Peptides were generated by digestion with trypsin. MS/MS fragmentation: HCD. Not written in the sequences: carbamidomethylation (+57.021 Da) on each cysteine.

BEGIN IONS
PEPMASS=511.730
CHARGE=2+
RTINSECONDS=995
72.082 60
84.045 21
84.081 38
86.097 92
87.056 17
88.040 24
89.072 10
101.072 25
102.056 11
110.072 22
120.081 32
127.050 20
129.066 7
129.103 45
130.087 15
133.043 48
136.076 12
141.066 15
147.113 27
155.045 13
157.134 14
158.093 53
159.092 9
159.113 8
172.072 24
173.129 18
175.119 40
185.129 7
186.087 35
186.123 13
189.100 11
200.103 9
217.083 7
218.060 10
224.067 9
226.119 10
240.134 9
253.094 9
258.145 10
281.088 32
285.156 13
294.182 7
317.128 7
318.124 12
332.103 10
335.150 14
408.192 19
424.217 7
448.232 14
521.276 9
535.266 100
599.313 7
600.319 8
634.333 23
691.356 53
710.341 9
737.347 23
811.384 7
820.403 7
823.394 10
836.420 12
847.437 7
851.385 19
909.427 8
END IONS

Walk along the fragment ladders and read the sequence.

Since the precursor at m/z 511.730 has charge 2+, its neutral mass is 1021.445 Da.

The y ions, taken from the C-terminus, build up from water plus a proton (19.018):
y1 175.119: +156.101 = R
y2 335.150: +160.031 = C(+57.02)
y3 448.232: +113.082 = L/I
y4 535.266: +87.034 = S
y5 634.333: +99.067 = V
y6 691.356: +57.023 = G
y7 851.385: +160.029 = C(+57.02)
The whole peptide (MH+) lies 171.07 above the last y ion, matching a mass that would fit G + N

We read the b series from the N-terminus, starting from a proton (1.007):
b2 172.072: +171.065 = a mass that would fit G + N
b3 332.103: +160.031 = C(+57.02)

Result: <gap 171.065>CGVSLCR, incomplete where a mass is shown. L stands for leucine or isoleucine, which have the same mass.

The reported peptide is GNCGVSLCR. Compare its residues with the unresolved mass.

GN accounts for the 171.065 gap (calc. 171.064).
The whole peptide comes to 1021.443 Da, against 1021.445 measured.

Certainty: secure, 99%
Explained peaks:
72.082  Imm-V
86.097  Imm-L/I
87.056  Imm-N
133.043  Imm-C(cam)
155.045  b2-NH3
158.093  y1-NH3
172.072  b2
175.119  y1
218.060  internal-CG
317.128  internal-CGV
318.124  y2-NH3
332.103  b3
335.150  y2
448.232  y3
535.266  y4
634.333  y5
691.356  y6
851.385  y7